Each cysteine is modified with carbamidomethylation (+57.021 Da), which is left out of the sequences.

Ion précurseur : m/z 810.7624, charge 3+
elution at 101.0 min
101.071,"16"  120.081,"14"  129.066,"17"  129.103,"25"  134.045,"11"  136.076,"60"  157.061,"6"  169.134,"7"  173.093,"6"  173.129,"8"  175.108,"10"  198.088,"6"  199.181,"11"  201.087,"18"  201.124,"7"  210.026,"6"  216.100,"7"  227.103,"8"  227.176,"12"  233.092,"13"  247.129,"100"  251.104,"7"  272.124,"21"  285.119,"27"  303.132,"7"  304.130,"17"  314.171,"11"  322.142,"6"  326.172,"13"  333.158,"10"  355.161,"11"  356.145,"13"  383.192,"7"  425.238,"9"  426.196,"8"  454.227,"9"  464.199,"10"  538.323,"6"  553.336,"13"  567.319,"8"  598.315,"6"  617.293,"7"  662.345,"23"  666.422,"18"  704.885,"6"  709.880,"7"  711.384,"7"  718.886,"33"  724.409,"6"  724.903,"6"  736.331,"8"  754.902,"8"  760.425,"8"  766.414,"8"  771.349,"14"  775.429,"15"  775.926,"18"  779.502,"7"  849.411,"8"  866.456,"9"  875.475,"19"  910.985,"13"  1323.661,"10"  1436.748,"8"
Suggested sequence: GASSPEEIKPVEVLIAEAYSIID
Certainty: 0.99
Theoretical neutral mass: 2429.2577 Da
Bond coverage: 11 of 22
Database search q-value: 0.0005
Protein match: Small ribosomal subunit protein bS20c (AXG93_1881s1280, A0A176W485)
Location: 121-143
Taxon: Marchantia polymorpha
Peak labels:
- y2, 247.13
- immonium Y, 136.08
- b14++, 718.89
- b4-H2O, 285.12
- b13++, 662.35
- int(SSP), 272.12
- b17++, 875.48
- b15++ M+1, 775.93
- int(AE), 201.09
- int(AYS-H2O), 304.13
- b2, 129.07
- a2, 101.07
- b15++, 775.43
- b8, 771.35
- b18++, 910.99
- int(YS-H2O), 233.09
- int(PVE), 326.17
- int(PEE), 356.15
- int(LI), 227.18
- y1, 134.05
- int(LI-CO), 199.18
- int(IAE), 314.17
- b13, 1323.66
- int(PVEV), 425.24
- b17-H2O++, 866.46
- b15-H2O++, 766.41
- int(PE), 227.10
- b14, 1436.75
- int(SI-CO), 173.13
- b3, 216.10
- b14-H2O++, 709.88
- int(SI), 201.12
- int(YS), 251.10
- b4, 303.13
- b3-H2O, 198.09
- int(PVEVL), 538.32
- int(AYS), 322.14
- int(AE-CO), 173.09

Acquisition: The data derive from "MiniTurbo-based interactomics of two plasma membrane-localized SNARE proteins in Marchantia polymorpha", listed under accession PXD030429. Source species: Marchantia polymorpha. Proteolysis: trypsin. Instrument = Q Exactive; fragmentation = HCD.